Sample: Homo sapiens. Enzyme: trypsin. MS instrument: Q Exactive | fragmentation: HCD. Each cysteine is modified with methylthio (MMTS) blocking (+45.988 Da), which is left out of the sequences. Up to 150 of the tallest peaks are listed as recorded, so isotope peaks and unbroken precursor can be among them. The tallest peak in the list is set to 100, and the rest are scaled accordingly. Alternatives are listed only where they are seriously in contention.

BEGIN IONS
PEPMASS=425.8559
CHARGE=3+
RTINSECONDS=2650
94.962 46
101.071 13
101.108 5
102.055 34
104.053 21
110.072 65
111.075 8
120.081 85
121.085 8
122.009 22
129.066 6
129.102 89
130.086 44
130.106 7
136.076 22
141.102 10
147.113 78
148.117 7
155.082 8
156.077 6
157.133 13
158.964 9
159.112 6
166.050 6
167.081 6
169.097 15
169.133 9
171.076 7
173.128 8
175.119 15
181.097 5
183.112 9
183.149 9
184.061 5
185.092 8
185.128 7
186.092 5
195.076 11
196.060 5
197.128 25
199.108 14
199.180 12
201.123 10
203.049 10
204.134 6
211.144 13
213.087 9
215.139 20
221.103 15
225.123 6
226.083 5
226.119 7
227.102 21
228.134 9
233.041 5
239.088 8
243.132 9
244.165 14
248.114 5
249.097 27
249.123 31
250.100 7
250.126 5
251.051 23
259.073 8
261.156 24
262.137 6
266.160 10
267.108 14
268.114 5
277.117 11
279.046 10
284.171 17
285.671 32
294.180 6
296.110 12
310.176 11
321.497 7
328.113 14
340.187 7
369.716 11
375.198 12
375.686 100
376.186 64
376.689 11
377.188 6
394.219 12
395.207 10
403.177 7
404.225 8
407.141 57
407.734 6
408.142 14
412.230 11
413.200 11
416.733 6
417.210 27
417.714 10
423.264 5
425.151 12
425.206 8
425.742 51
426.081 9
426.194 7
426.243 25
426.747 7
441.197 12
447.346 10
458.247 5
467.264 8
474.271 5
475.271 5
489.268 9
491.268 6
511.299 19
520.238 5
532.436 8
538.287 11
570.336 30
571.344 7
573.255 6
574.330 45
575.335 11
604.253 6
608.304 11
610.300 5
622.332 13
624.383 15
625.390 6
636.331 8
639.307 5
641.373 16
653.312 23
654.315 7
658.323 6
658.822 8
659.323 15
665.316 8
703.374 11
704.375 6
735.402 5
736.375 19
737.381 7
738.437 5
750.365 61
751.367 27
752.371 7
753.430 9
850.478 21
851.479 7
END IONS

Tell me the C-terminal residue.
Lysine (K).

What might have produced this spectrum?
CEM[+15.9949]PELVQHK
Match probability: 99%

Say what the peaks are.
Q immonium (101.07), K immonium (101.11), E immonium (102.06), M immonium (104.05), H immonium (110.07), H immonium M+1 (111.08), a1 (122.01), y1-H2O (129.10), y1-NH3 (130.09), y1-H2O M+1 (130.11), y1 (147.11), y1 M+1 (148.12), a2 (251.05), y2-H2O (266.16), b2 (279.05), y2 (284.17), y3-H2O (394.22), y3-NH3 (395.21), y3 (412.23), y7-H2O(2+) (416.73), y4 (511.30), y5 (624.38), y5 M+1 (625.39), y6 (753.43), y7 (850.48), y7 M+1 (851.48)

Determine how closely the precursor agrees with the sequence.
The error is +0.1 ppm, given a calculated m/z of 425.8559.

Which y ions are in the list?
y1, y2, y3, y4, y5, y6 and y7.

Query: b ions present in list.
b2.

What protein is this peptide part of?
Cytoskeleton-associated protein 5 (CKAP5, Q14008), residues 1500 to 1509.